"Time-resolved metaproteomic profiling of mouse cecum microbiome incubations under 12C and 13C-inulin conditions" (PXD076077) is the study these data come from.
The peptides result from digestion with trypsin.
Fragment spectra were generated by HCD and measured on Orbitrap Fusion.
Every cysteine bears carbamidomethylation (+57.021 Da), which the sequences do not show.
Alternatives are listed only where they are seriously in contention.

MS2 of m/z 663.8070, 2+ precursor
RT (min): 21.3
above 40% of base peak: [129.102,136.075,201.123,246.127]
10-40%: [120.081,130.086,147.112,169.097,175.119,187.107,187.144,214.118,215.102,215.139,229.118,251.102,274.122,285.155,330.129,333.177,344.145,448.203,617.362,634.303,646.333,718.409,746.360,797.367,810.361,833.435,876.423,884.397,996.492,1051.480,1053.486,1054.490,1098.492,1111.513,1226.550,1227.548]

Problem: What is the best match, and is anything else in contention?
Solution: VEDVSYSVDGEK
How sure: firm, 99%

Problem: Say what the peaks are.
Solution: 147.112 y1, 333.177 y3, 448.203 y4, 634.303 y6, 797.367 y7, 884.397 y8, 1098.492 y10, 229.118 b2, 344.145 b3, 129.102 y1-H2O, 130.086 y1-NH3, 201.123 a2, 136.075 imm. Y

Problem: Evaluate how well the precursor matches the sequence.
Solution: Referenced to the computed m/z of 663.8066, the error is +0.6 ppm.